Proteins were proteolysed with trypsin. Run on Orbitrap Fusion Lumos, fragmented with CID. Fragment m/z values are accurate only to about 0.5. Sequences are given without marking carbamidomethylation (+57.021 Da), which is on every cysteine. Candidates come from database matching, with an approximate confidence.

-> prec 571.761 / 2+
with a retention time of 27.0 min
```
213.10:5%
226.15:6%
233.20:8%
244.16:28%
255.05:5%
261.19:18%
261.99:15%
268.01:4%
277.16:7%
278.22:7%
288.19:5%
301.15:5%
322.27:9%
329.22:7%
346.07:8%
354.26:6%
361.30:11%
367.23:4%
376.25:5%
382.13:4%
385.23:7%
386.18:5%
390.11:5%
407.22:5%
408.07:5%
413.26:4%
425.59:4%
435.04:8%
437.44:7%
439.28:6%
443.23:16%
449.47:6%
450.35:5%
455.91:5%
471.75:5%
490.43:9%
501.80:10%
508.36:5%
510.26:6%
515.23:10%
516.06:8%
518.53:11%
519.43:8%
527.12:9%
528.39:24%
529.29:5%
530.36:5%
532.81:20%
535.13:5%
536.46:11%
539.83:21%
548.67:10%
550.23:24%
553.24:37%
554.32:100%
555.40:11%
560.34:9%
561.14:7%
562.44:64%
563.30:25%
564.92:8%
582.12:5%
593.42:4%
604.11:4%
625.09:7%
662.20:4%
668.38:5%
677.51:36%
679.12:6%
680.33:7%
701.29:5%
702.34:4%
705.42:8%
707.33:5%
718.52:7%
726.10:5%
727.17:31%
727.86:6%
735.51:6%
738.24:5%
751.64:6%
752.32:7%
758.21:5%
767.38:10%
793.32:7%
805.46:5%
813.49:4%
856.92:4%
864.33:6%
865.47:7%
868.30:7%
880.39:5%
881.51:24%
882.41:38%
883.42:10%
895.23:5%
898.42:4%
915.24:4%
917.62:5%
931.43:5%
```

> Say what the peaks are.
261.19 y2, 727.17 y6, 244.16 b2, 301.15 b3, 882.41 b8, 226.15 b2-18, 865.47 b8-17, 562.44 parent-18^2, 883.42 b8 M+1

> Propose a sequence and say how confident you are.
1. KDGDM[Oxidation]TAFNK - very strong